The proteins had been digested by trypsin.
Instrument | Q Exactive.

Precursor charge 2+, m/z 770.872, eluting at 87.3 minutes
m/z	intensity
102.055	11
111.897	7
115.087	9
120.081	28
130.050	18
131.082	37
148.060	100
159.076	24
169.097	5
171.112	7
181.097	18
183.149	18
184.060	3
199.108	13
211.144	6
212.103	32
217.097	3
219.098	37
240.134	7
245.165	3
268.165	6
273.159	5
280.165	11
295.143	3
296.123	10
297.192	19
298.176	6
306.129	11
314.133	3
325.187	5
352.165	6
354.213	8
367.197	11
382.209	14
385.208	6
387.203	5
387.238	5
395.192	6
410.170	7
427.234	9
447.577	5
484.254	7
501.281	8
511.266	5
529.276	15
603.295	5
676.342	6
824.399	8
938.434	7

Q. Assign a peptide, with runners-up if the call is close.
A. {"GGPLGFFFDPTVSAE": "99%"}

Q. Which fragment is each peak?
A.
y1	148.060
y2	219.098
y3	306.129
y6	603.295
b3	212.103
b4	325.187
b5	382.209
b6	529.276
b7	676.342
b9	938.434
y1-18	130.050
b6-18	511.266
a4	297.192
a5	354.213
a6	501.281
SA-28 internal	131.082
SA internal	159.076
LG internal	171.112
PT-18 internal	181.097
PL-28 internal	183.149
PT internal	199.108
PL internal	211.144
GPL internal	268.165
PTV-18 internal	280.165
FF internal	295.143
DPT-18 internal	296.123
PTV internal	298.176
DPT internal	314.133
GFF internal	352.165
PTVS internal	385.208
FFD internal	410.170
Imm-E	102.055
Imm-F	120.081